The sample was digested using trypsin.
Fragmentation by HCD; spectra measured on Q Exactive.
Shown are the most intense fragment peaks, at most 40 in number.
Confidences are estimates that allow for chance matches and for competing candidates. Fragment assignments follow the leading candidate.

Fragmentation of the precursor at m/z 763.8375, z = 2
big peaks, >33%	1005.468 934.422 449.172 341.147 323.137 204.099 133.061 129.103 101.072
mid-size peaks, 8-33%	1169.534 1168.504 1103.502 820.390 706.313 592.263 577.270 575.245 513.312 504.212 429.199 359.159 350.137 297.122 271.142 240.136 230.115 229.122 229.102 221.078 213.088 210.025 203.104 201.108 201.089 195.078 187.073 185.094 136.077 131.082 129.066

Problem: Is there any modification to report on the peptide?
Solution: No, nothing to report.

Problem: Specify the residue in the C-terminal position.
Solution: Aspartate, i.e. D.

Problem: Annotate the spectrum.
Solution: 341.15 b3-H2O, 101.07 immonium Q, 449.17 y4, 1005.47 y9, 934.42 y8, 359.16 b3, 577.27 y5, 706.31 y6, 213.09 b2-H2O, 221.08 y2, 429.20 int ADIE, 136.08 immonium Y, 504.21 b4-H2O, 350.14 int YAD, 203.10 a2, 575.25 b5-H2O

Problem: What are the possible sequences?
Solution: ETQYADIEKPMSD, probability 0.99

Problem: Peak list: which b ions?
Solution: b3.